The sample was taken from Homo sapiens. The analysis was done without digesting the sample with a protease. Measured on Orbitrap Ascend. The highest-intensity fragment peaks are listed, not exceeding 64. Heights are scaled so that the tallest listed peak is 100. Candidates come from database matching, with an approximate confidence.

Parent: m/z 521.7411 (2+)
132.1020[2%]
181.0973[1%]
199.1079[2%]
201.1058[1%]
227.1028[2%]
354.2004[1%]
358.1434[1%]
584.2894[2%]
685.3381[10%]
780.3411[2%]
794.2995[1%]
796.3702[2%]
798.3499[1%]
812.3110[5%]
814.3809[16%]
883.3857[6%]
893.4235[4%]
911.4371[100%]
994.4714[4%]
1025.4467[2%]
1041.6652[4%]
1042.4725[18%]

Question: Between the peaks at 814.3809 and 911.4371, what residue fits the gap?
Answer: The spacing of 97.0562 matches proline (P), whose residue mass is 97.0528.

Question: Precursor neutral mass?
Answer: 1041.468 Da, which is the difference m/z − 1.00728 multiplied by 2.

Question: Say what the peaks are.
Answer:
685.3381,y5
814.3809,y6
911.4371,y7
358.1434,b3
796.3702,y6-H2O
893.4235,y7-H2O
201.1058,a2
1042.4725,precursor
199.1079,internal PE-CO
227.1028,internal PE

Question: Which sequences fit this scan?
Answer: MPEPKFMY (confidence 90%); else MPEIFFQM (confidence 10%)

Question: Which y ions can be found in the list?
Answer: y5, y6 and y7.

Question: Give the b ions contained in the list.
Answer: b3.

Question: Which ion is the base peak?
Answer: At m/z 911.4371: y7, corresponding to the last 7 residues (PEPKFMY), charge 1+.